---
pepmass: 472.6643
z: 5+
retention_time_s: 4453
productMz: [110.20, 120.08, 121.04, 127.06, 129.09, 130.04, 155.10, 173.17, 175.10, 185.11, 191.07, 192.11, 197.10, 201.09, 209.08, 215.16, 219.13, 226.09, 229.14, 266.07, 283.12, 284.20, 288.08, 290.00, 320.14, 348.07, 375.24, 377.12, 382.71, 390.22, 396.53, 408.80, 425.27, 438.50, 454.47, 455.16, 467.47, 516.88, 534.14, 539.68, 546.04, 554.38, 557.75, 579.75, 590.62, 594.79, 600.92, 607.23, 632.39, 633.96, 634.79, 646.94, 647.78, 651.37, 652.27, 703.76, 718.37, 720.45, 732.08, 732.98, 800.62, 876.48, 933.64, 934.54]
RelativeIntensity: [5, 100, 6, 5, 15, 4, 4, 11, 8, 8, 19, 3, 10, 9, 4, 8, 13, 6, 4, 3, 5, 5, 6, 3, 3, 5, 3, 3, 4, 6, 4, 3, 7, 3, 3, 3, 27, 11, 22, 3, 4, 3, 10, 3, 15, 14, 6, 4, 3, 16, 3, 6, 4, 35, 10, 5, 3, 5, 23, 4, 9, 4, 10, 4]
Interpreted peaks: 175.10 is y1 | 425.27 is y3 | 554.38 is y4 | 651.37 is y5 | 390.22 is y6^2 | 876.48 is y7 | 933.64 is y8 | 467.47 is y8^2 | 516.88 is y9^2 | 590.62 is y10^2 | 646.94 is y11^2 | 732.08 is y13^2 | 800.62 is y14^2 | 557.75 is y15^3 | 633.96 is y17^3 | 219.13 is b2 | 348.07 is b3 | 201.09 is b2-H2O | 191.07 is a2 | 320.14 is a3 | 534.14 is b10^2 or y14^3 | 120.08 is imm. F | 652.27 is y5 iso1 | 934.54 is y8 iso1
Peptide call: FAEIVEAHGLIFVGPKPEHIR, probability 85%; else FAEIVEAHGIIFVGPKPEHIR, probability 15%
Mods: none; Molecular formula: C111H171N29O28; Monoisotopic mass: 2358.2848 Da; Precursor mass error: +0.1 ppm; Explained intensity: 65%; Backbone bonds with an ion: 16 of 20; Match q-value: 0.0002; Neutral mass: 2358.285 Da; Residues the ladder does not order: F1-A2, V5-E6, G9-L10, H19-I20

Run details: Species listed for the study: Rhizobium sp. Leaf68 and Sphingomonas sp. Leaf257. enzyme=trypsin. Instrument = Orbitrap Fusion; fragmentation = HCD. Fragment m/z values are accurate only to about 0.5.